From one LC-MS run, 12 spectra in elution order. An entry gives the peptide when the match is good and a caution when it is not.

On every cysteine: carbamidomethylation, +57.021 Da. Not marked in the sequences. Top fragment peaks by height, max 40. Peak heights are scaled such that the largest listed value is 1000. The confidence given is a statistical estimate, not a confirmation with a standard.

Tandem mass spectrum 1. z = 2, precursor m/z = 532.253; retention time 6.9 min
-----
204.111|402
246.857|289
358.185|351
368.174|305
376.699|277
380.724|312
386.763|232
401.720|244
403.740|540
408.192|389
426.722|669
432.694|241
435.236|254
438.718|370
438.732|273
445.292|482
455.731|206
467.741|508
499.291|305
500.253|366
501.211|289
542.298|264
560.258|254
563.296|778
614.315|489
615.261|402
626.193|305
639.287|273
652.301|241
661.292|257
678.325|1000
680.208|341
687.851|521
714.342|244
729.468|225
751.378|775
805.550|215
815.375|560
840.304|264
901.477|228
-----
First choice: FTHDQIM(ox)R
ID confidence: secure, 99%
Alternative assignments: none
PTMs: oxidation on M7; Cleavages seen: 4 of 7; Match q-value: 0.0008; Stretches of unproven order: F1-T2, I6-R8
Annotated peaks:
ion	m/z
a3	358.185
b3-H2O	368.174
y6++	408.192
y3	435.236
parent-CH4SO++	500.253
b4	501.211
y4	563.296
y5-NH3	661.292
y5	678.325
y6-CH4SO	751.378
y6	815.375

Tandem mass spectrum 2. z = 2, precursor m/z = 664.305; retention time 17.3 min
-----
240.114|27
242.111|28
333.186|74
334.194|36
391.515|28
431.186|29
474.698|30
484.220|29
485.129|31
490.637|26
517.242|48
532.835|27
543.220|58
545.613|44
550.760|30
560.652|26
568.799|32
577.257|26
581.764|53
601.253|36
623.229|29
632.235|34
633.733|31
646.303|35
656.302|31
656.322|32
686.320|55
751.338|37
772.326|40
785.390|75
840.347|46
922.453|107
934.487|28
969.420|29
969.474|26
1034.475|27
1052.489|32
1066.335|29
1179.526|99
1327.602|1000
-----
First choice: FEEHVESHWK
ID confidence: probable, 90%
Alternative assignments: none
PTMs: none; Cleavages seen: 4 of 9; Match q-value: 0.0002; Stretches of unproven order: F1-E3, E6-H8, W9-K10
Annotated peaks:
ion	m/z
y2	333.186
y8-H2O++	517.242
b4	543.220
y9-H2O++	581.764
y5	686.320
y6	785.390
b7-H2O	840.347
y7	922.453
y8-NH3	1034.475
parent	1327.602

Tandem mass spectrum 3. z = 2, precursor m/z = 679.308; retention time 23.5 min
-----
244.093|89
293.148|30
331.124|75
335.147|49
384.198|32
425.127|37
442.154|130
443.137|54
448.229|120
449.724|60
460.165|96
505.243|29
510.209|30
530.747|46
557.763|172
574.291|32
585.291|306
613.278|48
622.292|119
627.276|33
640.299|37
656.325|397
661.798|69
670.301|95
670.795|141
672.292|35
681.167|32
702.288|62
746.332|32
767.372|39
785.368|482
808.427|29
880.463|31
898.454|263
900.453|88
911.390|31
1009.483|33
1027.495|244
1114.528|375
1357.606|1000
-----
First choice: NESELEAHLCR
ID confidence: secure, 99%
Alternative assignments: none
PTMs: only the fixed ones; Cleavages seen: 9 of 10; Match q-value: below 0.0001; Stretches of unproven order: C10-R11
Annotated peaks:
ion	m/z
b2	244.093
b3	331.124
y2	335.147
b4-H2O	442.154
b4-NH3	443.137
y3	448.229
y7++	449.724
b4	460.165
y8-H2O++	505.243
y9++	557.763
y4	585.291
y10-H2O++	613.278
y10++	622.292
y5	656.325
parent-H2O++	670.301
parent-NH3++	670.795
b6	702.288
y6	785.368
y7	898.454
y8-H2O	1009.483
y8	1027.495
y9	1114.528
parent	1357.606

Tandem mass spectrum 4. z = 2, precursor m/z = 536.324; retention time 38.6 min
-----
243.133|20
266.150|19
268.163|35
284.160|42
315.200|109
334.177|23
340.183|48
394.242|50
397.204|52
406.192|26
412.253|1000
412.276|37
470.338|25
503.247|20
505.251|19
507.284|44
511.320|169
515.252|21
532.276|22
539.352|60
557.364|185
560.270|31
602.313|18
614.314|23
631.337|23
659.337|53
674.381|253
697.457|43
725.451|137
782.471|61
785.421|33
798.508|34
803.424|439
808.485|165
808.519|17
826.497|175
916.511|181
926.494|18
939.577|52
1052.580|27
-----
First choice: VSKPVTLEAK
ID confidence: uncertain, 45%
Alternative assignments: none
Annotated peaks:
ion	m/z
b3	315.200
b4-H2O	394.242
b4	412.253
b5	511.320
a7	697.457
b7	725.451
Probably co-isolated: GPLEYVPPAK, 2+, precursor 535.79. Ions: b3 268.163, b5 560.270, b6 659.337, y7 803.424, y8 916.511

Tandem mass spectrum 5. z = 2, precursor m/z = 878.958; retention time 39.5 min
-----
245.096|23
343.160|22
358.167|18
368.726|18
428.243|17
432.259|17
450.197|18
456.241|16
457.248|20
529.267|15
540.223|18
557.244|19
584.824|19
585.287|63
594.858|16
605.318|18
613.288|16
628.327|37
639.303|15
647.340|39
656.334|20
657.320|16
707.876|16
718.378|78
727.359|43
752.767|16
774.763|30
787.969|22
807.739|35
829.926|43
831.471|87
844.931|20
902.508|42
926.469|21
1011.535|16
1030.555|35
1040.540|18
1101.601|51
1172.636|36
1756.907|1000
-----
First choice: VQDLEAAQALAQSERK
ID confidence: secure, 99%
Alternative assignments: none
PTMs: none; Cleavages seen: 10 of 15; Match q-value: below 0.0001; Stretches of unproven order: V1-D3, Q12-S13, E14-K16
Annotated peaks:
ion	m/z
b3	343.160
y3	432.259
b4	456.241
b5	585.287
a6	628.327
b6-NH3	639.303
y5	647.340
b6	656.334
y13++	707.876
y6	718.378
b7	727.359
y7	831.471
y8	902.508
b9	926.469
y9	1030.555
y10	1101.601
y11	1172.636
parent	1756.907

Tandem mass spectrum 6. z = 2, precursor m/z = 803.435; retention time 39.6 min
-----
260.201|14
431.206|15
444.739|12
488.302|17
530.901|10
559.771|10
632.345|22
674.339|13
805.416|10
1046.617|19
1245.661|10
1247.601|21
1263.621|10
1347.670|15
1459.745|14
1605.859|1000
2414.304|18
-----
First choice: TIESETLRTSEVIK
ID confidence: probable, 90%
Alternative assignments: none
PTMs: none; Cleavages seen: 6 of 13; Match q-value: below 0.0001; Stretches of unproven order: T1-S4, T6-S10
Annotated peaks:
ion	m/z
y2	260.201
b4	431.206
y4	488.302
y9	1046.617
y11-NH3	1245.661
b11	1247.601
b13	1459.745
parent	1605.859

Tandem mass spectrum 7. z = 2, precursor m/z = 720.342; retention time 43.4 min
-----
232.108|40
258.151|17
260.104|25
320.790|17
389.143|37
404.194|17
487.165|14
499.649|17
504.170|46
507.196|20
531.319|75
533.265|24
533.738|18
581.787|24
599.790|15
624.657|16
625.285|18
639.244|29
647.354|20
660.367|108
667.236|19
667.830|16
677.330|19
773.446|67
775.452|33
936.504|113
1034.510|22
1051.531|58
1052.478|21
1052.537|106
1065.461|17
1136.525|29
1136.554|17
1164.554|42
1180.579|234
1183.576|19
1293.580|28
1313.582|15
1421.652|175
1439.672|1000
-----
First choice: CVEDYIERVEK
ID confidence: secure, 99%
Alternative assignments: none
PTMs: only the fixed ones; Cleavages seen: 9 of 10; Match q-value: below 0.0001; Stretches of unproven order: C1-V2
Annotated peaks:
ion	m/z
a2	232.108
b2	260.104
b3	389.143
b4	504.170
y4	531.319
y9-H2O++	581.787
a5	639.244
y5	660.367
b5	667.236
y6	773.446
y7	936.504
y8-NH3	1034.510
y8	1051.531
b8	1065.461
b9	1164.554
y9	1180.579
b10	1293.580
parent	1439.672

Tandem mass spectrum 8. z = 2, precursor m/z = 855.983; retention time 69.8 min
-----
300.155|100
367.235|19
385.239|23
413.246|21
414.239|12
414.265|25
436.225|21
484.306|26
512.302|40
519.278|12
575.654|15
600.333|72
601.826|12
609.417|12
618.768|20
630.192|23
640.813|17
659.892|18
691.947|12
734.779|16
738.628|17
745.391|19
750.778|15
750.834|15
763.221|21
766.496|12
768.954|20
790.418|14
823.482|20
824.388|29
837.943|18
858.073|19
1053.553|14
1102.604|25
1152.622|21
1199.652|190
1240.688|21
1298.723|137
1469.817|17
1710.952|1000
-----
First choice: ELGIVPTVIRDEELK
ID confidence: probable, 90%
Alternative assignments: none
PTMs: none; Cleavages seen: 4 of 14; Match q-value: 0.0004; Stretches of unproven order: E1-G3, T7-K15
Annotated peaks:
ion	m/z
b3	300.155
int. GIVP	367.235
b4	413.246
b5	512.302
y10++	600.333
y9	1102.604
y10	1199.652
y11	1298.723
parent	1710.952

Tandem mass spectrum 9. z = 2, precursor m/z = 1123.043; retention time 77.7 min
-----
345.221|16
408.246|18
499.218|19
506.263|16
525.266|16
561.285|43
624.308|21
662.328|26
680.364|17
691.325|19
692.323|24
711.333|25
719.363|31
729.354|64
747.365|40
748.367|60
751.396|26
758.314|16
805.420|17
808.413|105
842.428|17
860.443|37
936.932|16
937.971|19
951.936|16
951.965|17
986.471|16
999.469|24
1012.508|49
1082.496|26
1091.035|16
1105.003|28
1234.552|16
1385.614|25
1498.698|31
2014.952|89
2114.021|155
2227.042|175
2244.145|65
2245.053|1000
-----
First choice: LSATSTWLEDEGFGATTAM(ox)LK
ID confidence: probable, 90%
Alternative assignments: none
PTMs: oxidation on M19; Cleavages seen: 8 of 20; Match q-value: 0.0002; Stretches of unproven order: L1-T4, S5-T6, E9-E11, G12-F13, T16-K21
Annotated peaks:
ion	m/z
b6	561.285
y6	680.364
a7	719.363
b7-H2O	729.354
b7	747.365
y7	751.396
y8	808.413
b8-H2O	842.428
b8	860.443
y17++	936.932
y10	1012.508
parent-CH4SO++	1091.035
y13	1385.614
y14	1498.698
parent	2245.053

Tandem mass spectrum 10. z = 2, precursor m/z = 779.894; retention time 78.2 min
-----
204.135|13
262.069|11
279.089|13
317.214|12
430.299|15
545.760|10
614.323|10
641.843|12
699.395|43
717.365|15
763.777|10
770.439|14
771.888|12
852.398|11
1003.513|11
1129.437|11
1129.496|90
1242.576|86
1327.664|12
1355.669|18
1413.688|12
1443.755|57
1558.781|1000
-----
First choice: DYFLFRDGDILGK
ID confidence: probable, 90%
Alternative assignments: none
PTMs: none; Cleavages seen: 5 of 12; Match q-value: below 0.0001; Stretches of unproven order: Y2-R6, D7-D9, G12-K13
Annotated peaks:
ion	m/z
y2	204.135
y3	317.214
y4	430.299
y7	717.365
y9-NH3	1003.513
b9	1129.496
b10	1242.576
a11	1327.664
b11	1355.669
y12	1443.755
parent	1558.781

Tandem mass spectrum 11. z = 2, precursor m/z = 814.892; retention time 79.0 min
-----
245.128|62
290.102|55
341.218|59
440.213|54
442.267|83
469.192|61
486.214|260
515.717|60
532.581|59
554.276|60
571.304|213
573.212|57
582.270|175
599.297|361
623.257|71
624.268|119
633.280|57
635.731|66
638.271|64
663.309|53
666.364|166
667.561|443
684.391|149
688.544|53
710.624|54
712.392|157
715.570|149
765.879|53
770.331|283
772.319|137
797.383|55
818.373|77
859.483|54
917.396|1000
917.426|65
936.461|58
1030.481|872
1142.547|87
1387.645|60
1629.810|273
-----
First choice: LEENLIFFCQMGK
ID confidence: probable, 90%
Alternative assignments: none
PTMs: only the fixed ones; Cleavages seen: 5 of 12; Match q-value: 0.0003; Stretches of unproven order: L1-N4, C9-K13
Annotated peaks:
ion	m/z
int. NLI	341.218
b4-NH3	469.192
b4	486.214
a5	571.304
b5-NH3	582.270
b5	599.297
y5	623.257
a6	684.391
b6	712.392
y6	770.331
y7	917.396
y8	1030.481

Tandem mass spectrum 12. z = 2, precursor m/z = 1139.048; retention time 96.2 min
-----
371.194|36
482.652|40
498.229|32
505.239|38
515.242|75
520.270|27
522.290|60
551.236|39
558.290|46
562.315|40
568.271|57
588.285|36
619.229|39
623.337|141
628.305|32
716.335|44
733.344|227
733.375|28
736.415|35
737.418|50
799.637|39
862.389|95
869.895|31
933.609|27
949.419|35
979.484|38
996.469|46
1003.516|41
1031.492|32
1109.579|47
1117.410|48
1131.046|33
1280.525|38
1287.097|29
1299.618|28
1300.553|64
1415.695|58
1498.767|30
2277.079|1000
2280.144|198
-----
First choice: SQALDAFESSDFTAAITFLDK
ID confidence: probable, 90%
Alternative assignments: none
PTMs: none; Cleavages seen: 8 of 20; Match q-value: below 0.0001; Stretches of unproven order: S1-Q2, A3-D5, A6-F7, S10-A15, F18-K21
Annotated peaks:
ion	m/z
b5	515.242
y4	522.290
b6-H2O	568.271
y5	623.337
b7	733.344
y6	736.415
b8	862.389
b9	949.419
y19++	1031.492
y10-NH3	1109.579
b12-H2O	1280.525
y13	1415.695
parent	2277.079

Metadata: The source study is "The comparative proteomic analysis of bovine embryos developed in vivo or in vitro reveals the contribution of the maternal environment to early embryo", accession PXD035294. This sample is of Bos taurus origin. Conditions of this sample: material: pool of 4 embryos; time: 4-6 cell stage. The proteins underwent trypsin digestion. MS instrument: timsTOF.